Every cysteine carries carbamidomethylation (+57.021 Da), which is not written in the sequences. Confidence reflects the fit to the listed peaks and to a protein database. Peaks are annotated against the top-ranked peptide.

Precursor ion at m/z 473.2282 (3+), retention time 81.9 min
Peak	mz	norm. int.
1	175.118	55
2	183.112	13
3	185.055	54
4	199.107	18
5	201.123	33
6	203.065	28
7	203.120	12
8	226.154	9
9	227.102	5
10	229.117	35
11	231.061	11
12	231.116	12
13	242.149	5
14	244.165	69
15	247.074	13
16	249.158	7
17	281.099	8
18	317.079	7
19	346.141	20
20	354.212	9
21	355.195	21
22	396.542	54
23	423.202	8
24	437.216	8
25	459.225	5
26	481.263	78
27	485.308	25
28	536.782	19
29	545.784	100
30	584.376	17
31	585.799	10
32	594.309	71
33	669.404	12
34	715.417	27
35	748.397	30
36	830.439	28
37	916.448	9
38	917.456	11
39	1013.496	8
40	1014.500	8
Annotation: {"175.118": "y1 +R", "437.216": "y3 +FD", "748.397": "y6 +PTI", "481.263": "y8++ +GR", "545.784": "y9++ +E", "594.309": "y10++ +P", "396.542": "y10+++", "231.061": "b2 +DD", "536.782": "y9-H2O++", "585.799": "y10-NH3++", "203.065": "a2", "199.107": "int(PT)", "227.102": "int(PE)"}
Proposed peptides:
1) DDPEGRPTIFDR (0.99)
Molecular formula: C60H92N18O22 | Mass error: -0.4 ppm | Share of listed intensity explained: 50% | Cleavages seen: 6 of 11 | Source protein: Ribosomal large subunit pseudouridine synthase B (rluB, Q9HZ55) | Residues the ladder does not order: G5-R6, P7-I9, F10-D11

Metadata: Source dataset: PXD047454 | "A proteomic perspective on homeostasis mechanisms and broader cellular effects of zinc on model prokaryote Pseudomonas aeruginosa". This one is from Pseudomonas aeruginosa PAO1. The sample: material: cells; medium: M9 minimal medium; time: 16 h (mid-log phase). Digestion of the proteins employed trypsin. Spectra from Q Exactive.